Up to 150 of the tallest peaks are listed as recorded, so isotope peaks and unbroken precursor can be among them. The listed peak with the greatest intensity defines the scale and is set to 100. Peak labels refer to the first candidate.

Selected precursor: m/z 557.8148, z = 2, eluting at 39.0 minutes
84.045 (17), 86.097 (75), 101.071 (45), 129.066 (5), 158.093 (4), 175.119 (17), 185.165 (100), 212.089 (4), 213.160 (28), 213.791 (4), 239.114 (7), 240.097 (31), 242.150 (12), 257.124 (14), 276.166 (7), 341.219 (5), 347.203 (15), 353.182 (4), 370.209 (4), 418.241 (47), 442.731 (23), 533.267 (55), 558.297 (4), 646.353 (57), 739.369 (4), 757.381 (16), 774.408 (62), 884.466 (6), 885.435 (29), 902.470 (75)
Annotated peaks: 175.119 y1; 276.166 y2; 347.203 y3; 418.241 y4; 533.267 y5; 646.353 y6; 774.408 y7; 902.470 y8; 213.160 b2; 341.219 b3; 158.093 y1-NH3; 757.381 y7-NH3; 884.466 y8-H2O; 885.435 y8-NH3; 442.731 y8-H2O²⁺; 185.165 a2; 242.150 internal IQ; 257.124 internal QQ; 370.209 internal IQQ; 84.045 imm. Q-NH3; 86.097 imm. L/I; 101.071 imm. Q
Proposed sequence: VIQQLDAATR
Match probability: 99%
PTMs: none | Share of listed intensity explained: 92% | Bonds covered: 8 of 9 | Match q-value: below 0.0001

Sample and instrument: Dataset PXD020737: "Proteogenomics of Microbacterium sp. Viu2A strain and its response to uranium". Source species: Microbacterium sp. Proteins separated briefly by SDS-PAGE, excised as polyacrylamide bands, trypsin-digested; peptides analysed by nanoLC-MS/MS on a Q Exactive HF with a 180-min gradient. The sample: strain: Viu2A. Digest: trypsin. Which instrument? Q Exactive HF.